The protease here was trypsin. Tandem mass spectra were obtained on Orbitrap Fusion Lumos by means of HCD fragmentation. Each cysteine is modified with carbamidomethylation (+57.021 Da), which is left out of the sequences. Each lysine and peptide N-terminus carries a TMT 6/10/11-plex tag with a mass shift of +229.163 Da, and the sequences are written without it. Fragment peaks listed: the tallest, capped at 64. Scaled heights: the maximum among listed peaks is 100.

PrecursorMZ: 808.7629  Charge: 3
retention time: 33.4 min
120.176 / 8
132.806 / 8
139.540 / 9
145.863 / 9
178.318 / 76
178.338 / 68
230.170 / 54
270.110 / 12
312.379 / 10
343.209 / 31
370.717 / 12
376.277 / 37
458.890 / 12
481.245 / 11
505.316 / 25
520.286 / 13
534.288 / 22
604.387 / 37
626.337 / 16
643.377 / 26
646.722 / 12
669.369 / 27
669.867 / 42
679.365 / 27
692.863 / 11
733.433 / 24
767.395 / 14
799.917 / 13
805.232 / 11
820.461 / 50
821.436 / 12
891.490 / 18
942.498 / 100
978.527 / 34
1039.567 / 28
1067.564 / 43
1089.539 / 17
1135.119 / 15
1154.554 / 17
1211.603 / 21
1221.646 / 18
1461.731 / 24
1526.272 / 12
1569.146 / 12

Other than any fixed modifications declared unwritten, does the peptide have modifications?
No, none.

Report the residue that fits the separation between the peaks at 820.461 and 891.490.
Peak-to-peak difference 71.029; matches alanine (A), residue mass 71.037.

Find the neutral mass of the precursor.
Using (m/z − 1.00728) × 3, the mass is 2423.267 Da.

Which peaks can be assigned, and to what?
* 376.277 = y1 +K
* 505.316 = y2 +E
* 604.387 = y3 +V
* 733.433 = y4 +E
* 820.461 = y5 +S
* 891.490 = y6 +A
* 978.527 = y7 +S
* 679.365 = y11 2+
* 643.377 = b3 +REQ
* 370.717 = b4 2+ +P
* 1067.564 = b7 +PTE
* 534.288 = b7 2+
* 1221.646 = b9 +PG
* 767.395 = b12 2+ +PQS
* 626.337 = b3-NH3
* 1039.567 = a7
* 230.170 = whole tag

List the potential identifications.
REQPPTEPGPQSASEVEK
Confidence in the match: high

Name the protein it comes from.
Opioid growth factor receptor (OGFR, Q9NZT2), residues 392 to 409.

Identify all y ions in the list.
y1, y2, y3, y4, y5, y6, y7 and y11.